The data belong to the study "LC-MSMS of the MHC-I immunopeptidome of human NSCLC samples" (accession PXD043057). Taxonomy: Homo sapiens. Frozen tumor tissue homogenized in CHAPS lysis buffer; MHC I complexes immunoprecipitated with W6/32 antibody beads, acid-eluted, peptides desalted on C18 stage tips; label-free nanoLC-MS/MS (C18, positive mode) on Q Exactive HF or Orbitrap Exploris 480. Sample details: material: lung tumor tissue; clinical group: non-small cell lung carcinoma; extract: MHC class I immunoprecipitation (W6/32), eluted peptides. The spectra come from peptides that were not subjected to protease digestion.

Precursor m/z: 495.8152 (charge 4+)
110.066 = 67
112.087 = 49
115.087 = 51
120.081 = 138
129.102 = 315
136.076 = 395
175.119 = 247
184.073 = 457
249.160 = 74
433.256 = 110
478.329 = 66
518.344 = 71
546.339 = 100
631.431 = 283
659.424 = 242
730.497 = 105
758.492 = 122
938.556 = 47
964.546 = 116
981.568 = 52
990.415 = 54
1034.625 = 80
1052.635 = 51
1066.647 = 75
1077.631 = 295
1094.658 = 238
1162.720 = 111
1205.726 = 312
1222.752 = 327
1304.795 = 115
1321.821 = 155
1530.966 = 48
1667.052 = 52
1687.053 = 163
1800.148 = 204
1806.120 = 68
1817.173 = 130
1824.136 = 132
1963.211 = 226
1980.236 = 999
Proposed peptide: YLRLLVKLYRFLARR
Conf.: firm
Elemental formula: C95H158N28O18 | Theoretical neutral mass: 1979.2309 Da | Precursor error: +0.4 ppm | Matched intensity: 74% | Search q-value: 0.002 | Protein match: Large ribosomal subunit protein eL18 (RPL18, Q07020) | Residues: 24-38 | Species: Homo sapiens | Precursor neutral mass: 1979.232 Da | Order not fixed by the main ion series: L2-R3, Y9-R14
Labelled peaks:
1980.236  prec
136.076  imm. Y
1222.752  y9
1205.726  y9-NH3
1077.631  y8-NH3
631.431  a5
175.119  y1
659.424  b5
1094.658  y8
1800.148  y14-NH3
1687.053  y13-NH3
1321.821  y10
120.081  imm. F
1817.173  y14
758.492  b6
964.546  y7-NH3
1304.795  y10-NH3
433.256  b3
730.497  a6
546.339  b4
249.160  a2
518.344  a4
1806.120  b14
981.568  y7
112.087  imm. R-NH3
1530.966  y12-NH3